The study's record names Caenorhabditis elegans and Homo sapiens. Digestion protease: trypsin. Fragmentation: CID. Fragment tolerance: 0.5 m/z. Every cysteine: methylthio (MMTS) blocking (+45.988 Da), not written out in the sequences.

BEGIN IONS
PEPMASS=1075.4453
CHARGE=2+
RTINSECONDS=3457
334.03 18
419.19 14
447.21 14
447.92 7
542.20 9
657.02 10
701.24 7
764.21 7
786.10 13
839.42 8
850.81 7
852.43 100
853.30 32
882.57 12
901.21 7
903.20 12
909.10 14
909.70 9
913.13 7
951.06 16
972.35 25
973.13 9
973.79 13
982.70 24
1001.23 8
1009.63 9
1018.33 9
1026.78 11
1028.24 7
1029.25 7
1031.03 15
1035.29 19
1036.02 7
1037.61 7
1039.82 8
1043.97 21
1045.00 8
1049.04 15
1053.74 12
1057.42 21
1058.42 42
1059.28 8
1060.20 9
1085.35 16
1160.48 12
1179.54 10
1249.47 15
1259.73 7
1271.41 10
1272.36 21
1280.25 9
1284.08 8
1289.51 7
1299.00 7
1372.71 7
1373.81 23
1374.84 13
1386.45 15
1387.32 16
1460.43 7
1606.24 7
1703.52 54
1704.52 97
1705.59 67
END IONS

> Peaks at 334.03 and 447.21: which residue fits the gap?
The spacing comes out at 113.18. That corresponds to leucine or isoleucine (L/I), residue mass 113.08.

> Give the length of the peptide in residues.
19 residues long.

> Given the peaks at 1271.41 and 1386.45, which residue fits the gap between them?
The distance between the peaks is 115.04, which fits the residue mass of aspartate (D), 115.03.

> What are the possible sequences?
#1 VSM[Oxidation]IPGYDGEIADEDM[Oxidation]CVK [0.99]

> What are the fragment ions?
b3	334.03
a4	419.19
b4	447.21
y4	542.20
y5	657.02
b7	764.21
y6	786.10
y15++	852.43
y7	901.21
y16++	909.10
y8	972.35
y9	1085.35
b11-H2O	1160.48
b12	1249.47
y11	1271.41
y12	1386.45
y15	1703.52

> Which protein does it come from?
Propionyl-CoA carboxylase alpha chain, mitochondrial (pcca-1, Q19842, Caenorhabditis elegans), residues 175 to 193.

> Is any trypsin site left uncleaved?
Zero missed sites.

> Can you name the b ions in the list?
b3, b4, b7 and b12.